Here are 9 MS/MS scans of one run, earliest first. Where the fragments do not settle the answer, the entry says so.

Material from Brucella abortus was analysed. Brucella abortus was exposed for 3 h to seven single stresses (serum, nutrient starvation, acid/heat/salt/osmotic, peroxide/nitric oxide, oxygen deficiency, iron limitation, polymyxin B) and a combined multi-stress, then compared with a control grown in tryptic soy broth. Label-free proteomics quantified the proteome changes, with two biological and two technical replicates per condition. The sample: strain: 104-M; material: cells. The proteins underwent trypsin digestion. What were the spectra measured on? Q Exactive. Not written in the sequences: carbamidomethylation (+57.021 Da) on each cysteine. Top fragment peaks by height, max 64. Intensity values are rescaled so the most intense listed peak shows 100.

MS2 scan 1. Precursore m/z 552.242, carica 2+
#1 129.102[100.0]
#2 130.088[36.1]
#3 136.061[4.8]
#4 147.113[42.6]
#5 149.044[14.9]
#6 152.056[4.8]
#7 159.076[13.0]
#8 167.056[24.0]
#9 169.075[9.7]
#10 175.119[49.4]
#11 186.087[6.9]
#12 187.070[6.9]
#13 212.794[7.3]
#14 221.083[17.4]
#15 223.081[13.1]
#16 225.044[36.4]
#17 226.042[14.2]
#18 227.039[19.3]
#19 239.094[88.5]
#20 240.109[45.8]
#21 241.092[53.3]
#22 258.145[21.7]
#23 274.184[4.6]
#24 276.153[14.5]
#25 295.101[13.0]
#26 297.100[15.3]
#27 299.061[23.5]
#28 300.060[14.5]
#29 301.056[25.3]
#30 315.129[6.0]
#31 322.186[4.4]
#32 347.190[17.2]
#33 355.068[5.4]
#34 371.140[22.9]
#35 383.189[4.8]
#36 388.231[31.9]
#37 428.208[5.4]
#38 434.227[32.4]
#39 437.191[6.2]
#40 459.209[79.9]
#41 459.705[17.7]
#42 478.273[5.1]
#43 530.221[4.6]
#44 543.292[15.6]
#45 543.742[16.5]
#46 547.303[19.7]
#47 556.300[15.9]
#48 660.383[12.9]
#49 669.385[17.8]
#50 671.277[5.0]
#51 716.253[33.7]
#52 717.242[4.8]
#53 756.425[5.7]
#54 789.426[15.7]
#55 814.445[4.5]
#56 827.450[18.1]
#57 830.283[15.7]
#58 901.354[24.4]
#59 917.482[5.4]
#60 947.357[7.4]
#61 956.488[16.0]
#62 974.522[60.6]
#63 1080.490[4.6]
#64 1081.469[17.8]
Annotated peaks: y(1) at 175.119; y(2) at 274.184; y(3) at 388.231; y(7) 2+ at 459.209; b(2) at 187.070; b(6) at 716.253; b(7) at 830.283; y(5)-NH3 at 671.277; a(2) at 159.076
Sequence: GETQYDNVR and a sodium ion in place of a proton (+21.982 Da), position not fixed by the fragments
Estimated confidence: 90%
Alternative assignments: nothing close

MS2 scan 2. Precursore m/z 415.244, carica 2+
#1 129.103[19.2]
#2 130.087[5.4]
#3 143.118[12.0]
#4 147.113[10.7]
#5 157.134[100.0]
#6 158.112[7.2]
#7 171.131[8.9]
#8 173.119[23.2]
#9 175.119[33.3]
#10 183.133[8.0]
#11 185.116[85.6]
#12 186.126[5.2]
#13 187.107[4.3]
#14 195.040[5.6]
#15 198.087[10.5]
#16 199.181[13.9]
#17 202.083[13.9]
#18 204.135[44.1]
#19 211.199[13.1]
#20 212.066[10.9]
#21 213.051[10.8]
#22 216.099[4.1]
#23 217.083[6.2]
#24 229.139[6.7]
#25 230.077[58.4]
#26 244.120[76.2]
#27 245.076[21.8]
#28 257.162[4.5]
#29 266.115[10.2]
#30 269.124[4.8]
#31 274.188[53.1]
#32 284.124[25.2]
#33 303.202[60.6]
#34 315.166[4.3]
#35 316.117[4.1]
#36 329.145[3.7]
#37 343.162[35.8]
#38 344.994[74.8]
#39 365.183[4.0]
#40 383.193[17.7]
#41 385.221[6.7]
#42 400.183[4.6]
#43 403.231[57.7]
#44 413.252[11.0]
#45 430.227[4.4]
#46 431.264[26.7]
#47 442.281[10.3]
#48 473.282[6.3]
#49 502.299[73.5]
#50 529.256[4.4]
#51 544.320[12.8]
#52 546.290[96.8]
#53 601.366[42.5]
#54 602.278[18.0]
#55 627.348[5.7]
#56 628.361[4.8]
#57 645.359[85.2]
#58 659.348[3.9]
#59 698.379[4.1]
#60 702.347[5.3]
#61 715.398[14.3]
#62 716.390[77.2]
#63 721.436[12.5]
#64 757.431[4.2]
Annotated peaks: y(1) at 147.113; y(2) at 204.135; y(3) at 303.202; y(4) at 431.264; y(5) at 546.290; y(6) at 645.359; y(7) at 716.390; y(1)-H2O at 129.103; y(1)-NH3 at 130.087; y(2)-H2O at 186.126; y(2)-NH3 at 187.107; y(4)-H2O at 413.252; a(2) at 157.134; internal-VN(+0.98)Q at 343.162; internal-N(+0.98)QVG at 400.183
Sequence: LAVN(+0.98)QVGK
Estimated confidence: 99%
Alternative assignments: nothing close
Chemical formula: C36H64N10O12 | Matched intensity: 39% | Cleavages seen: 7 of 7 | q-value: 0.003

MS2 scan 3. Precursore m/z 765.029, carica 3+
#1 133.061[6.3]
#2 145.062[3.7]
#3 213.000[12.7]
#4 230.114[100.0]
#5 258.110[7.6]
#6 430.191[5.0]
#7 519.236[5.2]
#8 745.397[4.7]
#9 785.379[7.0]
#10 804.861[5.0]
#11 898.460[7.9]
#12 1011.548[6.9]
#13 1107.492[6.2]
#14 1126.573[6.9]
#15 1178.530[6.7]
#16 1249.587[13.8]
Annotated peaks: y(1) at 133.061; y(2) at 230.114; b(3) at 258.110; b(11) at 1107.492; b(12) at 1178.530; b(13) at 1249.587; internal-SG at 145.062
Sequence: AGEVQSPSHDVAASGVDAISGQPN
Estimated confidence: 90%
Alternative assignments: nothing close
Chemical formula: C94H149N29O38 | Matched intensity: 70% | Cleavages seen: 6 of 23 | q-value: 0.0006 | Peptide ends: one end was not made by the enzyme

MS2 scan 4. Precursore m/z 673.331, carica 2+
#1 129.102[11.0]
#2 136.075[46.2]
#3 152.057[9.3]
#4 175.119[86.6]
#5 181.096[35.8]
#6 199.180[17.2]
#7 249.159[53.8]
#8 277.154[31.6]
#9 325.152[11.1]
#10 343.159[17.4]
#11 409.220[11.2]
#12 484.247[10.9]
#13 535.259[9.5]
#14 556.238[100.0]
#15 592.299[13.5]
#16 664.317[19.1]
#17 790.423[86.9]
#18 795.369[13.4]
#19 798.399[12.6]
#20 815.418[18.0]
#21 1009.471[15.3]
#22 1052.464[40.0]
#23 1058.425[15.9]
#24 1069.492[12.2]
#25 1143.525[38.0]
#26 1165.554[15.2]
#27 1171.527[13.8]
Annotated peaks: none made
Sequence: unidentified

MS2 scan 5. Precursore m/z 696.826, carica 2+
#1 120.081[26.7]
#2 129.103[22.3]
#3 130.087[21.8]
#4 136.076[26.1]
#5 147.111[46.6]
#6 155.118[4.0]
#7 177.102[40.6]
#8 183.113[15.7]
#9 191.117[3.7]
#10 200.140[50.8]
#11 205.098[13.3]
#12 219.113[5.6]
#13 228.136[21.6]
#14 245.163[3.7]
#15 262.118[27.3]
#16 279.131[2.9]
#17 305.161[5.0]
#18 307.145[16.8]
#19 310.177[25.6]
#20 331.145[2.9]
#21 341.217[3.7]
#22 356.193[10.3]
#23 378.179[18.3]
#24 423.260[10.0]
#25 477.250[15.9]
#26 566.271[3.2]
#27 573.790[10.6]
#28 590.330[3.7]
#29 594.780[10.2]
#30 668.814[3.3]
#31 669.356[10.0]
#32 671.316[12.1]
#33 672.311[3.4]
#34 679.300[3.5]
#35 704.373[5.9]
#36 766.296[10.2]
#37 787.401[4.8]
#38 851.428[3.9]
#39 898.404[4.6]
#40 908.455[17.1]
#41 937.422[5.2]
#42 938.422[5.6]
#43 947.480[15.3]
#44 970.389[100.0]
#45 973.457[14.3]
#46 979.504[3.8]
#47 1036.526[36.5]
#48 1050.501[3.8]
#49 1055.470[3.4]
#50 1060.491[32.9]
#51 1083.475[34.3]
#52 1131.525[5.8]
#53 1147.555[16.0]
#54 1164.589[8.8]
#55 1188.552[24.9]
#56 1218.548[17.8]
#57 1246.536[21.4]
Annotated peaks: y(1) at 147.111; y(2) at 310.177; y(3) at 423.260; y(6) at 787.401; y(8) at 973.457; y(9) at 1060.491; y(10) at 1131.525; y(10) 2+ at 566.271; y(11) at 1188.552; y(11) 2+ at 594.780; b(2) at 205.098; b(3) at 262.118; b(10) at 970.389; b(11) at 1083.475; b(12) at 1246.536; y(1)-H2O at 129.103; y(1)-NH3 at 130.087; a(2) at 177.102; a(12) at 1218.548; internal-IN-CO at 200.140; internal-IN at 228.136; Imm-F at 120.081; Imm-Y at 136.076
Sequence: GFGASGEINDLYK and a sodium ion in place of a proton (+21.982 Da), position not fixed by the fragments
Estimated confidence: 90%
Alternative assignments: nothing close

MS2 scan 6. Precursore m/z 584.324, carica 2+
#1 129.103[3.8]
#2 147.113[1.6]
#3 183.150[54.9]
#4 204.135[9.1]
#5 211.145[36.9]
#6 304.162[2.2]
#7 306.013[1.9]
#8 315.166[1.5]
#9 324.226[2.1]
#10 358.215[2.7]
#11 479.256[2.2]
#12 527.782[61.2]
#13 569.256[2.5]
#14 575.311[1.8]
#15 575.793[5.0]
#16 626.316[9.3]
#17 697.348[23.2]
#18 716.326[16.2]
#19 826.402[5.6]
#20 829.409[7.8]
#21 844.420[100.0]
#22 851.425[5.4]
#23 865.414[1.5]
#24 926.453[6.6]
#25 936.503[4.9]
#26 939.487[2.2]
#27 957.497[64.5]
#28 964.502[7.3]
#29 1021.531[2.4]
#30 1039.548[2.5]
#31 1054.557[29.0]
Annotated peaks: y(1) at 147.113; y(2) at 204.135; y(6) at 626.316; y(7) at 697.348; y(8) at 844.420; y(9) at 957.497; y(9) 2+ at 479.256; y(10) at 1054.557; y(10) 2+ at 527.782; b(2) at 211.145; b(3) at 324.226; b(9) at 964.502; b(10) at 1021.531; y(1)-H2O at 129.103; y(8)-H2O at 826.402; y(9)-H2O at 939.487; a(2) at 183.150; internal-PIF at 358.215
Sequence: LPIFATVAEGK with a sodium ion in place of a proton (+21.982 Da); the site is not settled
Estimated confidence: 90%
Alternative assignments: nothing close

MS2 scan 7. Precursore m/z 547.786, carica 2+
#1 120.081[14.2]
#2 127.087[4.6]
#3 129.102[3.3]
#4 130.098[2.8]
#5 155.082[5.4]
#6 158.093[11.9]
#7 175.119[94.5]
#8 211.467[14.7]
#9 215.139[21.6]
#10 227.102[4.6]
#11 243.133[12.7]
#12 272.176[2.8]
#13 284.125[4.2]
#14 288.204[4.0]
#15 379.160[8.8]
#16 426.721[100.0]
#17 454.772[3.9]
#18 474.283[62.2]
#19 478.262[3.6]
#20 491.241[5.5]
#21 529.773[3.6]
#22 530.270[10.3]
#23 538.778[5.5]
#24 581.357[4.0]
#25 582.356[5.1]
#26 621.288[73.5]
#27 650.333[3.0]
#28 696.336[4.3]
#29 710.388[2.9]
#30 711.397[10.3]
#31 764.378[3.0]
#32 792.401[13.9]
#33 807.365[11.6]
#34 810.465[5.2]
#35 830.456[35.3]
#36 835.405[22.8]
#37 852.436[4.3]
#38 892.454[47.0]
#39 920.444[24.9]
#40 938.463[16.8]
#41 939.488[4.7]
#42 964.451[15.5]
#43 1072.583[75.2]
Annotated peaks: y(1) at 175.119; y(2) at 288.204; y(3) at 474.283; y(7) at 852.436; y(7) 2+ at 426.721; y(8) 2+ at 491.241; b(2) at 243.133; b(6) at 621.288; b(7) at 807.365; b(8) at 920.444; y(1)-NH3 at 158.093; y(6)-NH3 at 764.378; y(7)-NH3 at 835.405; y(8)-NH3 at 964.451; a(2) at 215.139; a(8) at 892.454; parent-H2O 2+ at 538.778; internal-AAVD(+21.98) at 379.160
Sequence: IEAAVDWLR plus a sodium ion in place of a proton (+21.982 Da), site not determined
Estimated confidence: 90%
Alternative assignments: nothing close

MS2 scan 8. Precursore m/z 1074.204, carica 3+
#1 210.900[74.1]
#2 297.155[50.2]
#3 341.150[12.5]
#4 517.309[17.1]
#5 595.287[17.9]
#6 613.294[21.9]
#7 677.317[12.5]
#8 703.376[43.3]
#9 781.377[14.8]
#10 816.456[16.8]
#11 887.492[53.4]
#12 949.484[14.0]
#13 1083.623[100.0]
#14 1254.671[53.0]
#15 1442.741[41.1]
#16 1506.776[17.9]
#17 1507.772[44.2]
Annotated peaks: y(5) at 517.309; y(7) at 703.376; y(8) at 816.456; y(9) at 887.492; y(11) at 1083.623; y(13) at 1254.671; y(15) at 1442.741; b(6) at 613.294; b(8) at 781.377; b(10) at 949.484; b(6)-H2O at 595.287; internal-QPA at 297.155
Sequence: TSQPAQPAPAP(+15.99)GADLCAQGMGNPVAIADALSAR picked at isotope +1
Estimated confidence: 70%
Alternative assignments: TSQPAQPAPAPGADLCAQGM(+15.99)GNPVAIADALSAR picked at isotope +1 (20%)

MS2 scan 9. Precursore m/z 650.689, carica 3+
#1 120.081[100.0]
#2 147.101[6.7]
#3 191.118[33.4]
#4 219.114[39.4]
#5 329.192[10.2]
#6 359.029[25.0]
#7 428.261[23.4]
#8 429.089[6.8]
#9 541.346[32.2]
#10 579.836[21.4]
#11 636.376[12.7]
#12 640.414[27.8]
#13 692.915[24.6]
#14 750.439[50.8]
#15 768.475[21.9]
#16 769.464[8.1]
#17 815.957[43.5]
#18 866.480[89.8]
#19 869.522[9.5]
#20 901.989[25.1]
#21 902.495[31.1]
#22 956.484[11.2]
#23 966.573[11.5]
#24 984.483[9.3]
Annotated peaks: none made
Sequence: unknown